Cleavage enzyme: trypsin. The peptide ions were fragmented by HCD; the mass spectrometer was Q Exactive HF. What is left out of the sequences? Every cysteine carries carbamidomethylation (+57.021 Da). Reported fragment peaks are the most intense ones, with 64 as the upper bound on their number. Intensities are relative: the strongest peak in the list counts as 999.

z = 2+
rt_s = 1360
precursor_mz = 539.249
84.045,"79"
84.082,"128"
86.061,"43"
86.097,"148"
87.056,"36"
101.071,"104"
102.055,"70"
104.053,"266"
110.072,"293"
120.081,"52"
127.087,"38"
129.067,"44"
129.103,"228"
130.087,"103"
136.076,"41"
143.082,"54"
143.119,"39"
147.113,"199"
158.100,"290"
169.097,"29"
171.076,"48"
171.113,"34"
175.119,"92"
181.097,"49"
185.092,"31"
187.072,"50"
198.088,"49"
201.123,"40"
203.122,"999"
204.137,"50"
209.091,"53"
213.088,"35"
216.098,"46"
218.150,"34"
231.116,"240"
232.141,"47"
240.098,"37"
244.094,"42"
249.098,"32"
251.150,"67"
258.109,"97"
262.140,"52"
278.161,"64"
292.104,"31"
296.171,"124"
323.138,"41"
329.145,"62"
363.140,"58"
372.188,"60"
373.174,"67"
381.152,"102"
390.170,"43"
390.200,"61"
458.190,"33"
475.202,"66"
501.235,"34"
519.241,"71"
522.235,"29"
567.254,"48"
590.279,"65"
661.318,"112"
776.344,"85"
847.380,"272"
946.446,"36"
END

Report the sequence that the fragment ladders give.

The precursor is at m/z 539.249, its charge is 2+, and its neutral mass is 1076.483 Da.

Reading from the C-terminal end, the y series starts at water plus a proton (19.018):
y1 147.113: +128.095 = K
y2 262.140: +115.027 = D
y3 390.200: +128.060 = Q
y4 519.241: +129.041 = E
y5 590.279: +71.038 = A
y6 661.318: +71.039 = A
y7 776.344: +115.026 = D
y8 847.380: +71.036 = A
y9 946.446: +99.066 = V
Going from the last y ion to the whole peptide (MH+): 131.04 = M

The match is MVADAAEQDK (calculated mass 1076.481 Da).

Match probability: 99%
Ion assignments: 203.122 (a2) | 847.380 (y8) | 104.053 (imm M) | 231.116 (b2) | 129.103 (y1-H2O) | 147.113 (y1) | 84.082 (imm K-NH3) | 661.318 (y6) | 101.071 (imm Q) | 130.087 (y1-NH3) | 258.109 (internal EQ) | 776.344 (y7) | 84.045 (imm E-H2O) | 519.241 (y4) | 102.055 (imm E) | 373.174 (y3-NH3) | 590.279 (y5) | 329.145 (internal AEQ) | 390.200 (y3) | 372.188 (y3-H2O) | 143.082 (internal AA) | 262.140 (y2) | 187.072 (internal AD) | 216.098 (internal QD-CO) | 244.094 (internal QD) | 143.119 (internal VA-CO) | 240.098 (internal EQ-H2O) | 946.446 (y9) | 171.113 (internal VA) | 501.235 (y4-H2O)